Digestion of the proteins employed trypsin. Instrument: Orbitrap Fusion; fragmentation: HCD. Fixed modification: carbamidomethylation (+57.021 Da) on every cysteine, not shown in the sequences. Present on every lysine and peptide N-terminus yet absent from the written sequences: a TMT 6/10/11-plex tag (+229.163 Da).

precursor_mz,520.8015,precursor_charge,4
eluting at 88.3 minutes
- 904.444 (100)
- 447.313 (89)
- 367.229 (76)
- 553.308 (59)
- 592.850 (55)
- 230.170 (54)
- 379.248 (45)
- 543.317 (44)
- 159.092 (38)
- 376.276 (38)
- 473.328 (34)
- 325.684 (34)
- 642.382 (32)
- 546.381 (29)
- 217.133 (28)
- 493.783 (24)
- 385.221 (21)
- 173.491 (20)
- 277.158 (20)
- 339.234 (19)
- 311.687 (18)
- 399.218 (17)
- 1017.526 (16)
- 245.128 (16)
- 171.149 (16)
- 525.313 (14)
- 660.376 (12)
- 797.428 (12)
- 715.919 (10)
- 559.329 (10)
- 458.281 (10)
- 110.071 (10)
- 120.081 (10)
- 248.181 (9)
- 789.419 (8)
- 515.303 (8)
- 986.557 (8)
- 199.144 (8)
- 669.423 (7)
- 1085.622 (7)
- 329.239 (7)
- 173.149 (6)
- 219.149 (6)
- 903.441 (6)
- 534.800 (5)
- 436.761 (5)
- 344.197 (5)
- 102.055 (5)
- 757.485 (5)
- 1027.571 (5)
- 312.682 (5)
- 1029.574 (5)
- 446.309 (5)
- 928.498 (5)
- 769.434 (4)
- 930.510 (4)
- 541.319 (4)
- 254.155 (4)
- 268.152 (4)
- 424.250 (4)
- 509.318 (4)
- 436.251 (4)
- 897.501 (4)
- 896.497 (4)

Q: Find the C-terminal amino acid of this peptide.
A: Lysine (K)

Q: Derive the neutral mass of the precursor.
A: (m/z − 1.00728) × 4 = 2079.177 Da.

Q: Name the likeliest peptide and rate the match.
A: HWPFVVVNDAGRPK
Posterior probability: 99%
Other contenders: nothing close

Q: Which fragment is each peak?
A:
| m/z | ion |
|---|---|
| 110.071 | imm H |
| 120.081 | imm F |
| 159.092 | imm W |
| 171.149 | internal VV-CO |
| 199.144 | internal VV |
| 217.133 | internal PF-CO |
| 230.170 | intact tag |
| 245.128 | internal PF |
| 268.152 | b2-H2O++ |
| 277.158 | b2++ |
| 325.684 | b3++ |
| 339.234 | a1 |
| 344.197 | internal PFV |
| 367.229 | b1 |
| 376.276 | y1 |
| 379.248 | y5++ |
| 399.218 | b4++ |
| 436.761 | y6++ |
| 473.328 | y2 |
| 493.783 | y7++ |
| 525.313 | a2 |
| 534.800 | y8-NH3++ |
| 543.317 | y8++ |
| 553.308 | b2 |
| 592.850 | y9++ |
| 642.382 | y10++ |
| 669.423 | y4-NH3 |
| 715.919 | y11++ |
| 757.485 | y5 |
| 769.434 | a4 |
| 797.428 | b4 |
| 896.497 | b5 |
| 897.501 | b5 13C |
| 986.557 | y7 |
| 1085.622 | y8 |

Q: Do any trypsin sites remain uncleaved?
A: It has none.

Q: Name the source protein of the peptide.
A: Heat shock protein family A (Hsp70) member 8 (HSPA8, A0A286ZWK2), residues 123 to 136 (shared; other genes: 3).